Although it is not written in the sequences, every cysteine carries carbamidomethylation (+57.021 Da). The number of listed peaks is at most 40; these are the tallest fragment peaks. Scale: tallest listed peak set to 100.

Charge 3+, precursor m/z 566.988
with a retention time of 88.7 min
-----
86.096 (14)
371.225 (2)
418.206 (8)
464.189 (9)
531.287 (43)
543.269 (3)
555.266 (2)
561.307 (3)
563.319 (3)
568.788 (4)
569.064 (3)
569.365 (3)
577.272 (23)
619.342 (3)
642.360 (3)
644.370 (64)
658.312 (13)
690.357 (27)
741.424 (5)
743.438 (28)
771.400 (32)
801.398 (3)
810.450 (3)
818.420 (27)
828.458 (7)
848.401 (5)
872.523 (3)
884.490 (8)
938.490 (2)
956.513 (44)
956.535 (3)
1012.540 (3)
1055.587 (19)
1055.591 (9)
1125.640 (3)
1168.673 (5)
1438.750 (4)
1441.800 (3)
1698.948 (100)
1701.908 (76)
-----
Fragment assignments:
418.206 y3
531.287 y4
644.370 y5
743.438 y6
1441.800 y12
371.225 b4
642.360 b6
741.424 b7
828.458 b8
956.513 b9
1055.587 b10
1168.673 b11
810.450 b8-H2O
938.490 b9-H2O
561.307 prec-NH3 3+
1698.948 prec
86.096 imm. L/I
Shortlist:
1. SGLLRDVSQVLLNER (very strong, 99%)
Modified residues: none
Intensity explained: 57%
Backbone bonds with an ion: 9 of 14
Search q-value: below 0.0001
Order not shown by the fragments: S1-L3, R5-D6, N13-R15
Likely also present: KGATGENLLQLLECR/3 at m/z 567.97, with y3 464.189, y4 577.272, b7 658.312, y5 690.357, b8 771.400, y6 818.420, b10 1012.540

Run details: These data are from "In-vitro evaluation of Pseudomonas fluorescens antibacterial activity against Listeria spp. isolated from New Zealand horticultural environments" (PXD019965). This one is from Pseudomonas fluorescens. Pseudomonas fluorescens isolates from an apple packhouse that inhibit Listeria on solid media were profiled by whole-cell lysate proteomics to compare secretion system proteins, especially the type VI secretion system, among strains. Four strains were analysed. Sample conditions: material: cells; medium: BHI broth; time: 24 h growth; extract: whole-cell lysate, tryptic digest. Protease for the digest: trypsin. Analysis was carried out on TripleTOF 6600.